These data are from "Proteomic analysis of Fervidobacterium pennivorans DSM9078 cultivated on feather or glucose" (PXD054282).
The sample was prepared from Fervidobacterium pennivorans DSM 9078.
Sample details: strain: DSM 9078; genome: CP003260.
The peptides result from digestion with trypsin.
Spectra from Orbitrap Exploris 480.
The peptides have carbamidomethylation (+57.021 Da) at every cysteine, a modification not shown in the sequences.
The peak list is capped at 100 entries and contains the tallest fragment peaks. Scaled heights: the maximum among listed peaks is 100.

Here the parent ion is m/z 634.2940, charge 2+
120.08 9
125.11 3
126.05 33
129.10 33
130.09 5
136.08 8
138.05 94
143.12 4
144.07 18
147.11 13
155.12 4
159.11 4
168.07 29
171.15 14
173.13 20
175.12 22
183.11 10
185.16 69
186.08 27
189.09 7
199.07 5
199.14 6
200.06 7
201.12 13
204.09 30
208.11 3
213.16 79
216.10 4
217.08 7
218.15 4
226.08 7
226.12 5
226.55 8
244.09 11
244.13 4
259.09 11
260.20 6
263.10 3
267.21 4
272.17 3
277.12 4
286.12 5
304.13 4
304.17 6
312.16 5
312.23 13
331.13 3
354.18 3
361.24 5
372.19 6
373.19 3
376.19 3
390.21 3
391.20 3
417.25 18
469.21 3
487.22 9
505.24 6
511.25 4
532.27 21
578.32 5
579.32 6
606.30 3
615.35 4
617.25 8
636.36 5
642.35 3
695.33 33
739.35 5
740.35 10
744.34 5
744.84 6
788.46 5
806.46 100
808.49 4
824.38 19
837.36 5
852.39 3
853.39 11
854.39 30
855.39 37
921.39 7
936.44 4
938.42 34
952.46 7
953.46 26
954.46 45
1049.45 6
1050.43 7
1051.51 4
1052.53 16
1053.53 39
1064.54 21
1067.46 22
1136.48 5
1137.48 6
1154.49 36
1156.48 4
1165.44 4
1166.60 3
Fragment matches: {"136.08": "Y immonium", "173.13": "a2", "175.12": "y1", "183.11": "b2-18", "201.12": "b2", "312.16": "b3-18", "331.13": "int(SEN)", "417.25": "y3", "532.27": "y4", "695.33": "y5", "824.38": "y6", "921.39": "y7-17", "938.42": "y7", "1049.45": "y8-18", "1050.43": "y8-17", "1067.46": "y8", "1136.48": "y9-18", "1137.48": "y9-17", "1154.49": "y9"}
Best match: LSENEYDIER (prob. 99%)
Molecular formula: C53H82N14O22 | Calculated mass: 1266.5728 Da | Share of listed intensity explained: 21% | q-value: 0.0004 | Measured neutral mass: 1266.573 Da | Order not fixed by the main ion series: I8-E9